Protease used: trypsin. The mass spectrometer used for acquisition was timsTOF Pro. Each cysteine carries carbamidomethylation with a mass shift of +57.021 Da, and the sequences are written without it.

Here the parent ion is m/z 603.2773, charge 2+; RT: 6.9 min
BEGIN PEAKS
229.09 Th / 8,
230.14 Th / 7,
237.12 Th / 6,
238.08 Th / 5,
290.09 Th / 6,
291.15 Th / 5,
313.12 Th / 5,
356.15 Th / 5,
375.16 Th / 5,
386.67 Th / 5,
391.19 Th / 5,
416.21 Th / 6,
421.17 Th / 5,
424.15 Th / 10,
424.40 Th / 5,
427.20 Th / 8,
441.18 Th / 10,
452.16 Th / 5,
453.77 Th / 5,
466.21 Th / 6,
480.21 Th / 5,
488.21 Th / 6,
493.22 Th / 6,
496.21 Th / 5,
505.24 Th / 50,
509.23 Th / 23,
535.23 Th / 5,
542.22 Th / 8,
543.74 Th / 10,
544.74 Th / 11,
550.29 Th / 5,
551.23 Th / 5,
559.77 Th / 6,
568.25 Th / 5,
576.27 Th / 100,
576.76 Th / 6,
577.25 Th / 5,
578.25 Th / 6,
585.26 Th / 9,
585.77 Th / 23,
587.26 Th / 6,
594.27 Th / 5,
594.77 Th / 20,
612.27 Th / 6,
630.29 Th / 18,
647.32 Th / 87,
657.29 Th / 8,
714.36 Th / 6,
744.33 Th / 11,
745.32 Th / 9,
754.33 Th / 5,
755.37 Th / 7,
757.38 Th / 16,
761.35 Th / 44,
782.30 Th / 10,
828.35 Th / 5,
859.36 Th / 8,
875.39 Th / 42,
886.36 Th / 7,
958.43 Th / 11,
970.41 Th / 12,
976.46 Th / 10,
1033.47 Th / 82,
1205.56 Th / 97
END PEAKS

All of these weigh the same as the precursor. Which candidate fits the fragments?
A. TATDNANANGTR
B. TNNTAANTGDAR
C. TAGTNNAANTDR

Answer: C

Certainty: confident
Fragment matches: 391.19 is y3, 505.24 is y4, 576.27 is y5, 647.32 is y6, 761.35 is y7, 875.39 is y8, 976.46 is y9, 1033.47 is y10, 630.29 is b7, 488.21 is y4-NH3, 744.33 is y7-NH3, 958.43 is y9-H2O, 480.21 is y9-NH3^2, 543.74 is y11-H2O^2, 427.20 is b5-H2O, 542.22 is b6-NH3, 612.27 is b7-H2O, 594.27 is parent-H2O^2, 594.77 is parent-NH3^2, 1205.56 is parent, 229.09 is NN internal